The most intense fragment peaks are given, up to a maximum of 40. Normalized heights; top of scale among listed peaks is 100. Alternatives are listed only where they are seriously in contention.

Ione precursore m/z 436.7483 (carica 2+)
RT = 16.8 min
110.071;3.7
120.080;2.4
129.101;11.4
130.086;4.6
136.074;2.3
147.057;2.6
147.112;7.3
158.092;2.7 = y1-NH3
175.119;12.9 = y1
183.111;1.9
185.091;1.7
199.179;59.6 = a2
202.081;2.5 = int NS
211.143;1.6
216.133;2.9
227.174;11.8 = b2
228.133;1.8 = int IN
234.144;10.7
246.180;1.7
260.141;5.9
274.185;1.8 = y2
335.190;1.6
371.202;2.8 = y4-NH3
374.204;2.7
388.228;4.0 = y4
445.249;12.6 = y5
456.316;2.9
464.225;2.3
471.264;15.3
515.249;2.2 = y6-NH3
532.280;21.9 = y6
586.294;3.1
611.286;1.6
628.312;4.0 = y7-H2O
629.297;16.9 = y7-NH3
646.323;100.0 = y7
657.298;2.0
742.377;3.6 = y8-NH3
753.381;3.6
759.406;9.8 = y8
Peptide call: LINSGGGVR [high, 99%]
PTMs: none
Elemental formula: C36H65N13O12
Theoretical neutral mass: 871.4876 Da
Cleavages seen: 7 of 8
Neutral mass: 871.482 Da
Stretches of unproven order: none

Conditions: The specimen is from Homo sapiens. The study looks for interaction partners that may mediate oncogenesis driven by the FGFR3-TACC3 fusion in lung cancer. FLAG immunoprecipitates from A549 cells expressing FGFR3 or one of two FGFR3-TACC3 fusion variants (FTS, FTL) were analysed by label-free quantitative proteomics. Recorded for this sample: strain: A549; material: cell lysate immunoprecipitate; extract: anti-FLAG immunoprecipitation. Enzyme used for proteolysis: trypsin. Acquisition: HCD on Orbitrap Exploris 480.